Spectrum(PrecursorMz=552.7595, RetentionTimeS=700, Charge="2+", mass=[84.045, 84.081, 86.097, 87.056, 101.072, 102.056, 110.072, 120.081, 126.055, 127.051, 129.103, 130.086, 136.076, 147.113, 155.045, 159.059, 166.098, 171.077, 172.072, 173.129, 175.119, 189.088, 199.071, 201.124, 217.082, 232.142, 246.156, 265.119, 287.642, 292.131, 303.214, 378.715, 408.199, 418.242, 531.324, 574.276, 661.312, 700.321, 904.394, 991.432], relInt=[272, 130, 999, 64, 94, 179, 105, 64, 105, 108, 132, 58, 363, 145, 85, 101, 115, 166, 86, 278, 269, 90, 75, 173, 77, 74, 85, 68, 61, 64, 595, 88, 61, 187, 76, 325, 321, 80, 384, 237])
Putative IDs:
1. LSGGESPNMGR (99%)
Formula: C43H73N15O17S
Monoisotopic mass: 1103.5030 Da
Error: +1.3 ppm
Share of listed intensity explained: 55%
Precursor neutral mass: 1103.504 Da
Order taken from the database: G3-E5, P7-M9
Matched peaks: {"imm(E-H2O)": 84.05, "imm(L/I)": 86.10, "imm(N)": 87.06, "imm(E)": 102.06, "a2": 173.13, "y1": 175.12, "ES-CO internal": 189.09, "ES-H2O internal": 199.07, "b2": 201.12, "ES internal": 217.08, "y2": 232.14, "y5++": 287.64, "y5": 574.28, "y6": 661.31, "y9": 904.39, "y10": 991.43}

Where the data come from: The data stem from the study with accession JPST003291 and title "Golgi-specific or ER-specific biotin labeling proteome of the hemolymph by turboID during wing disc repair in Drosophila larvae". Biological source: Drosophila melanogaster. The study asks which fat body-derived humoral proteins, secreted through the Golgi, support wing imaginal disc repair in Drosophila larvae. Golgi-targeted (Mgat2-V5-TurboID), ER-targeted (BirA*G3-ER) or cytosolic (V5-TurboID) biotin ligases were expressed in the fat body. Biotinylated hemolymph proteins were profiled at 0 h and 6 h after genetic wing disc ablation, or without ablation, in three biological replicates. Sample details: material: larval hemolymph; genotype: fat body Mgat2-V5-TurboID (Golgi-targeted); treatment: wing disc ablation. Proteins were digested with trypsin. Measured on Q Exactive (HCD).